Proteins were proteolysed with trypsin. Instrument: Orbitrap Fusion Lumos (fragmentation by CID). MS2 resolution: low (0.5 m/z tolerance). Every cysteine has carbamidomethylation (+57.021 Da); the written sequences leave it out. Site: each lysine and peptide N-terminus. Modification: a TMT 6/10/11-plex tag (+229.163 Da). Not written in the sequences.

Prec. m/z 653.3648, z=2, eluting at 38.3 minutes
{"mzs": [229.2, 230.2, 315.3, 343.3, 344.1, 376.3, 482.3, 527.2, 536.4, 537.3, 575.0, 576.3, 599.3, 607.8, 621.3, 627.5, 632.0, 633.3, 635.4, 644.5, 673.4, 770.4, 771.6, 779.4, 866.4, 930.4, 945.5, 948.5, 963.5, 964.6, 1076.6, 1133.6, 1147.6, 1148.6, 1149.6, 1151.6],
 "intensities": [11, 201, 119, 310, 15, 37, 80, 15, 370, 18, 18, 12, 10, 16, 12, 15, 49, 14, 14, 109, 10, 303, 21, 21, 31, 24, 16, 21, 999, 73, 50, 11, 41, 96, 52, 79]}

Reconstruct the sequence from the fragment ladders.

The precursor ion at m/z 653.3648 carries charge 2+, so its neutral mass is 1304.715 Da.

y ions read from the C-terminal end; the starting point is water plus a proton (19.018):
y1 376.3: +357.3 = K(+229.16)
y2 536.4: +160.1 = C(+57.02)
y4 779.4: +243.0 = a gap consistent with D + Q, or E + N, or G + W, or R + S
y5 866.4: +87.0 = S
y6 963.5: +97.1 = P
From the end of the y ladder to the whole peptide (MH+): 342.2 = L/I with the terminal +229.16

b ladder (N-terminus first), start = proton (1.007):
b1 343.3: +342.3 = L/I with the terminal +229.16
b? 770.4: +427.1 = a gap that this step does not resolve
b? 930.4: +160.0 = C(+57.02)
The last b ion falls 357.3 short of MH+ minus water, which corresponds to K(+229.16)

The steps fix LPS{243.0}CK, where a mass stands for residues that they leave open. L is written for L/I.

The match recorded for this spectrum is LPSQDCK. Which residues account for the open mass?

243.0 = QD (calculated 243.086)
Peptide mass: 1304.716 Da (calculated).

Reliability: near certain, 98%
Fragment matches: a(1) = 315.3, b(1) = 343.3, y(1) = 376.3, y(6)^2 = 482.3, y(2) = 536.4, y(2)+i = 537.3, parent-H2O^2 = 644.5, b(5) = 770.4, b(5)+i = 771.6, y(4) = 779.4, y(5) = 866.4, b(6) = 930.4, y(6)-H2O = 945.5, y(6) = 963.5, y(6)+i = 964.6